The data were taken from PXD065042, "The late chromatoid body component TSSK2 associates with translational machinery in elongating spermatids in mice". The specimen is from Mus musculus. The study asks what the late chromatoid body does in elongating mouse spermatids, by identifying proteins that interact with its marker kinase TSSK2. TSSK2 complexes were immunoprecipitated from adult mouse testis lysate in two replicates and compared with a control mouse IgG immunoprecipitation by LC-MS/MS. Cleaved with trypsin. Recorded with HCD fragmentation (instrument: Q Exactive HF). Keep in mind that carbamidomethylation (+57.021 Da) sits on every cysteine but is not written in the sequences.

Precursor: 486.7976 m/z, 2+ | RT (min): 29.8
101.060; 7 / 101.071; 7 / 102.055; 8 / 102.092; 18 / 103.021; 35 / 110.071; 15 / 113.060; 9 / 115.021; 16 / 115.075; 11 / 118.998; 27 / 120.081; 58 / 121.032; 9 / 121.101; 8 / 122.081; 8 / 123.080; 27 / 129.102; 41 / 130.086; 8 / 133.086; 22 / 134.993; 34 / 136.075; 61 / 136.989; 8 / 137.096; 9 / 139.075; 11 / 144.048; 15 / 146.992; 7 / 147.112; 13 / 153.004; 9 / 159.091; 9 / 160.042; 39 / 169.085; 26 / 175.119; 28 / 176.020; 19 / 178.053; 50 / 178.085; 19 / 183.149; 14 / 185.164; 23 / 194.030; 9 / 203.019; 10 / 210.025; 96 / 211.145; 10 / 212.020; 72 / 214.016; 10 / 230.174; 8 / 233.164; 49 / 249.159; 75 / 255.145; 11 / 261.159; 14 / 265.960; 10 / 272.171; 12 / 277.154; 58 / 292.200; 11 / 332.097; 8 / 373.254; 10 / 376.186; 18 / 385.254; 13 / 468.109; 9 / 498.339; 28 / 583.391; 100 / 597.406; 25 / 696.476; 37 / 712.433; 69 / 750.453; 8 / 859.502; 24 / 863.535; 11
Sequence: IFDVLLPR (prob. 0.99)
Modifications: none; Theoretical neutral mass: 971.5804 Da; Mass error: +0.3 ppm; Cleavages seen: 7 of 7; Order taken from the database: none
Peak assignments:
y(6)	712.43
imm F	120.08
a(2)	233.16
y(1)	175.12
y(4)	498.34
y(5)	597.41
y(7)	859.50
b(3)	376.19
b(2)	261.16
y(3)	385.25
y(2)	272.17
y(2)-17	255.15